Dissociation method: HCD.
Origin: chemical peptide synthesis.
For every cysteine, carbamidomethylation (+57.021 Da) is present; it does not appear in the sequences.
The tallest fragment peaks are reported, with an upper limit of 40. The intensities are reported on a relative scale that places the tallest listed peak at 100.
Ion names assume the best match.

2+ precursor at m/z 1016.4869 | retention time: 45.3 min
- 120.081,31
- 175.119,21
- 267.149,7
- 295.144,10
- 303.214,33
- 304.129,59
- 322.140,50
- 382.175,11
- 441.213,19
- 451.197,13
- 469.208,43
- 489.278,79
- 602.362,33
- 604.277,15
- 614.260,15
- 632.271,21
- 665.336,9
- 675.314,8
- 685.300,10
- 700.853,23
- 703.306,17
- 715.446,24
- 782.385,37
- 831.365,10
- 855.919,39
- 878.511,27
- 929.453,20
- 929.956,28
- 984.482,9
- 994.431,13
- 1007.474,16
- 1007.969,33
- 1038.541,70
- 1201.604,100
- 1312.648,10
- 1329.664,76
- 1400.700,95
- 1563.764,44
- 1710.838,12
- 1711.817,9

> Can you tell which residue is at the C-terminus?
Residue: arginine (R).

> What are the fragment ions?
120.081 (Imm-F); 175.119 (y1); 267.149 (int. FF-CO); 295.144 (int. FF); 303.214 (y2); 304.129 (b3-H2O); 322.140 (b3); 382.175 (int. SFF); 441.213 (a4); 451.197 (b4-H2O); 469.208 (b4); 489.278 (y4); 602.362 (y5); 604.277 (a5); 614.260 (b5-H2O); 632.271 (b5); 665.336 (y10 2+); 675.314 (a6); 685.300 (b6-H2O); 700.853 (y11 2+); 703.306 (b6); 715.446 (y6); 782.385 (y12 2+); 831.365 (b7); 855.919 (y13 2+); 878.511 (y7); 929.453 (y14 2+); 929.956 (y14 2+ 13C); 994.431 (b8); 1007.474 (precursor-H2O 2+); 1007.969 (precursor-NH3 2+); 1038.541 (y8); 1201.604 (y9); 1329.664 (y10); 1400.700 (y11); 1563.764 (y12); 1710.838 (y13)

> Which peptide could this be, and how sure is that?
{"SSFFYAQYCYLIGEKR": "firm"}

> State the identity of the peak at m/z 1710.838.
That peak, m/z 1710.838, is y13: the last 13 residues (FYAQYCYLIGEKR), charge 1+.